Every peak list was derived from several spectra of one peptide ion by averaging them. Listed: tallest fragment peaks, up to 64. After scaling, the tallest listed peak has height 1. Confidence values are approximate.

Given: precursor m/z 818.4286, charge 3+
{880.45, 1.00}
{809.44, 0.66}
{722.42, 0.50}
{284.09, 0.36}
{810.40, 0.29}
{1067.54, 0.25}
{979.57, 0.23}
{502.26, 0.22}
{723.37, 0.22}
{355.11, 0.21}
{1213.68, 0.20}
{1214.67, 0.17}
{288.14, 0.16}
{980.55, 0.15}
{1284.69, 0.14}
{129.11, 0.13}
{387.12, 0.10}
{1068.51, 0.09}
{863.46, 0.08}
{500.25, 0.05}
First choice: ATEEQLITPWAFSVASGYTLLR
Reliability: fairly confident, 90%
Formula: C113H173N27O34
Calculated mass: 2452.2638 Da
Intensity explained: 89%
Assignments: {"y(8)+": 880.45, "y(7)+": 809.44, "y(6)+": 722.42, "b(3)-H2O+": 284.09, "y(7)+ isotope": 810.40, "y(19)-H2O++": 1067.54, "y(9)+": 979.57, "y(4)+": 502.26, "y(6)+ isotope": 723.37, "y(11)+": 1213.68, "y(11)+ isotope": 1214.67, "y(2)+": 288.14, "y(9)+ isotope": 980.55, "y(12)+": 1284.69, "y(8)-NH3+": 863.46}

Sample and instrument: The sample derives from Zea mays. For these spectra the fragmentation method was HCD. MS2 resolution: low (0.5 m/z tolerance).